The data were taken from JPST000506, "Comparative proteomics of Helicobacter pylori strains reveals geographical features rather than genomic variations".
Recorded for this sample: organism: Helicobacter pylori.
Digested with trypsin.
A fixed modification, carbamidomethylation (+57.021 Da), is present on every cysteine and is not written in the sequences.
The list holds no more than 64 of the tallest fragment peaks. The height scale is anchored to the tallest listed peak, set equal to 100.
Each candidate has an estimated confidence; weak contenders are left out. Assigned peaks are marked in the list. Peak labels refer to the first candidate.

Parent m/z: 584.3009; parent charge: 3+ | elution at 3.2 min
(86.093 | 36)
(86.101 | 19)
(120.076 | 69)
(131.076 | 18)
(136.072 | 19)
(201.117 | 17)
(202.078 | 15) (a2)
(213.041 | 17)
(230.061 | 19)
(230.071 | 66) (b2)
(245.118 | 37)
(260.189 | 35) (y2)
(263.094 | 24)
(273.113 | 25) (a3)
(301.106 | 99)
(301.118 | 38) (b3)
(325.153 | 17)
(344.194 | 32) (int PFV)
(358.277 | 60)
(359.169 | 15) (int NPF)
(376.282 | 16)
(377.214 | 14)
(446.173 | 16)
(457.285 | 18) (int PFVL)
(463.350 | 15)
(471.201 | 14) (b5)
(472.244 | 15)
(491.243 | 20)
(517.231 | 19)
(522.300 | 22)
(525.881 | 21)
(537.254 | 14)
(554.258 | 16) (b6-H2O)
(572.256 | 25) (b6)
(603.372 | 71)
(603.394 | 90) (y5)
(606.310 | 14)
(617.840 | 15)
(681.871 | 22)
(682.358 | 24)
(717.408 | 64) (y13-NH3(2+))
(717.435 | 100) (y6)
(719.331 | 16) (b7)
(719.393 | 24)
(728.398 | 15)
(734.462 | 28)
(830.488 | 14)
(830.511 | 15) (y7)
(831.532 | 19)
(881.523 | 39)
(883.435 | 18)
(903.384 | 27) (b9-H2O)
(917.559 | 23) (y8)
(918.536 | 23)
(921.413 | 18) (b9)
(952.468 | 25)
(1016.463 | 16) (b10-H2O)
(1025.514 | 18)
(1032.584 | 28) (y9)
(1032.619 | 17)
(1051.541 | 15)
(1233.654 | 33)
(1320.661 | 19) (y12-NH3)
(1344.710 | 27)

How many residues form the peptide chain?
Residue count: 16.

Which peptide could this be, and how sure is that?
NDAIGTFDSLNPFVLK
Estimated confidence: 99%

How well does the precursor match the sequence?
Since the calculated m/z is 584.3052, the error works out to -7.3 ppm.

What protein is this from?
ABC transporter substrate-binding protein (DB721_06570, A0A7Z6SQQ8, Helicobacter pylori), residues 52 to 67; number of other genes with the same peptide: 5.

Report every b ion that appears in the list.
b2, b3, b5, b6, b7 and b9.